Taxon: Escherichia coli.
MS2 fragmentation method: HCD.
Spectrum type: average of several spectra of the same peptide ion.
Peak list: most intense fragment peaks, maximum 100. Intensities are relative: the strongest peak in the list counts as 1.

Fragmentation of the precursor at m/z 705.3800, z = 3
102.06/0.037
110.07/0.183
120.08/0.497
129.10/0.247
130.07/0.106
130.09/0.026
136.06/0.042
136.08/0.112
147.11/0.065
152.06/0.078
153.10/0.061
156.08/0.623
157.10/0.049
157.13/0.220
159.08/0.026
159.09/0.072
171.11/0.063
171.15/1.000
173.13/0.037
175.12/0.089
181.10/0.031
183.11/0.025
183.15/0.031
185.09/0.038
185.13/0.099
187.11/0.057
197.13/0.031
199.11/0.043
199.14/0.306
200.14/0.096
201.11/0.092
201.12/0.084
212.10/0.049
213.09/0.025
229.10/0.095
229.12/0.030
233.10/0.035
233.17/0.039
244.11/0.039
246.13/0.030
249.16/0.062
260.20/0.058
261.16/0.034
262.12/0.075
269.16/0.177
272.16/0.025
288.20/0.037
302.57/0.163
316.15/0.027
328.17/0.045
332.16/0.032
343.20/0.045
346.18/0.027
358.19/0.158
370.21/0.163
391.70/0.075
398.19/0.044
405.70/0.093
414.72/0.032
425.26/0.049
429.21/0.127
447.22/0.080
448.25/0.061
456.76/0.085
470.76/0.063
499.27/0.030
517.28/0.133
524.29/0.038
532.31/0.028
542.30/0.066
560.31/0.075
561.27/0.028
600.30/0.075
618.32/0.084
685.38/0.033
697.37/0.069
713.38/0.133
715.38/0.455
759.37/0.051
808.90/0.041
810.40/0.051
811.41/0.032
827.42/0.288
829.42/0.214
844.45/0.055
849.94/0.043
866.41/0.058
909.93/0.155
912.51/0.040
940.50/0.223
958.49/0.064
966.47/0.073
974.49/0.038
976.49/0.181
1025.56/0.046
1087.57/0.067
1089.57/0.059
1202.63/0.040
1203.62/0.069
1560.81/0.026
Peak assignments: y1 (156.08) | y2 (269.16) | y3 (370.21) | y4 (517.28) | y5 (618.32) | y6 (715.38) | y6(2+) (358.19) | y7 (829.42) | y8 (976.49) | y9 (1089.57) | y10 (1203.62) | y14(2+) (844.45) | y16(2+) (958.49) | b2 (199.14) | b9 (1025.56) | y4-H2O (499.27) | y6-H2O (697.37) | y7-H2O (811.41) | a2 (171.15) | int PT-CO (171.11) | int PT-H2O (181.10) | int VP (197.13) | int PT (199.11) | int PM-CO (201.11) | int NP (212.10) | int PM (229.10) | int IF-CO (233.17) | int GW (244.11) | int IF (261.16) | int FN (262.12) | int VPM (328.17) | int PTF (346.18) | int PTFT (447.22) | int PTFTL (560.31) | int PMKGW (600.30) | int PMKGWL (713.38) | imm. H (110.07) | imm. F (120.08) | imm. W (159.09)
Peptide: VVPMKGWLNIFNPTFTLH (confident)
PTMs: none
Formula: C102H152N24O23S
Calculated monoisotopic mass: 2113.1183 Da
Bonds covered: 12 of 17
Stretches of unproven order: P3-M4, K5-L8